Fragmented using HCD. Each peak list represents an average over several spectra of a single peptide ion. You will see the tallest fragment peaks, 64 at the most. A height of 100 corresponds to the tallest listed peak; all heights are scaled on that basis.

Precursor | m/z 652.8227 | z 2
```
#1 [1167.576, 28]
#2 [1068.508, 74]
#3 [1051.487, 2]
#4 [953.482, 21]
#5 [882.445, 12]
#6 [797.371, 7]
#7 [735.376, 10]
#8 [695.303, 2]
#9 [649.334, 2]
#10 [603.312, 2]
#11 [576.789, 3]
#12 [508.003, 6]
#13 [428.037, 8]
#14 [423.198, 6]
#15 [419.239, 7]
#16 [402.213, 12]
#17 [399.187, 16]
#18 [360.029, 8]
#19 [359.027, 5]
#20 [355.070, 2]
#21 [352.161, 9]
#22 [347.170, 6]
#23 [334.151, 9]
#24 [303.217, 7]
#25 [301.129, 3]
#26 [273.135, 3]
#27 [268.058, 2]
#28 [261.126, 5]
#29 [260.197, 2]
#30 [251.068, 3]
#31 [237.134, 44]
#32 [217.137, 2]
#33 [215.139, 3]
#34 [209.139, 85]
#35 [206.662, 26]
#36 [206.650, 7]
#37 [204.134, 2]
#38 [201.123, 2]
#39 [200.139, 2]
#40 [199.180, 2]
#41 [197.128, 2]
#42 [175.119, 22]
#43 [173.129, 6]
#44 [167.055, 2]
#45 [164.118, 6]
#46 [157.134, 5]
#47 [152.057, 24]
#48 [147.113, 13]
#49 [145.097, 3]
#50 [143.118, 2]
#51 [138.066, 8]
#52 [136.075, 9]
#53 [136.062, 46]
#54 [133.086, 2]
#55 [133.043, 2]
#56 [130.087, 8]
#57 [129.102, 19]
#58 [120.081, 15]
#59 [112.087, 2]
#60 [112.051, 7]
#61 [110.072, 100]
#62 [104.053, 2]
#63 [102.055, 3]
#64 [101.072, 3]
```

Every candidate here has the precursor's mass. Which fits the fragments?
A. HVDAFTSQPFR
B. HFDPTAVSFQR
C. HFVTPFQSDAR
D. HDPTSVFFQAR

A

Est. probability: 0.99
Peak assignments: 175.119 is y1 | 419.239 is y3 | 735.376 is y6 | 882.445 is y7 | 953.482 is y8 | 1068.508 is y9 | 1167.576 is y10 | 237.134 is b2 | 352.161 is b3 | 423.198 is b4 | 402.213 is y3-NH3 | 1051.487 is y9-NH3 | 334.151 is b3-H2O | 209.139 is a2 | 101.072 is immonium Q | 110.072 is immonium H | 112.087 is immonium R-NH3 | 120.081 is immonium F